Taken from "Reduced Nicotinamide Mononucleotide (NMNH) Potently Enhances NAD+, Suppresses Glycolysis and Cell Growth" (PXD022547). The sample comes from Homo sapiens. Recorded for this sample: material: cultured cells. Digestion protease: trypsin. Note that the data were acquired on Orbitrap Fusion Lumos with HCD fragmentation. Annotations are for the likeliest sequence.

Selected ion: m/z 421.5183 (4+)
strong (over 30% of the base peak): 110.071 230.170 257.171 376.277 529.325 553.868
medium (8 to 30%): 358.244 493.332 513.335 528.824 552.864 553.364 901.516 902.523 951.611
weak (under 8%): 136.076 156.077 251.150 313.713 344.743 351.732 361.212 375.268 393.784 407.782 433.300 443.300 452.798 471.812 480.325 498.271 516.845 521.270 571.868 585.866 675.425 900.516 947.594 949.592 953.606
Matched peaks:
y1+	376.28
y2+	513.34
y2++	257.17
y3++	313.71
b2++	358.24
b3++	407.78
b4++	443.30
b5++	471.81
b6++	529.33
b7++	585.87
internal-LH	251.15
immonium H	110.07
intact tag	230.17
First choice: [TMT6plex]-QK[TMT6plex]VAGDLHK[TMT6plex]
Certainty: 99%
Elemental formula: C67[13C]12H134N17[15N]3O19 | Theoretical neutral mass: 1682.0448 Da | Error: -0.4 ppm | Share of listed intensity explained: 60% | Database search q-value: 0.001 | Stretches of unproven order: Q1-K2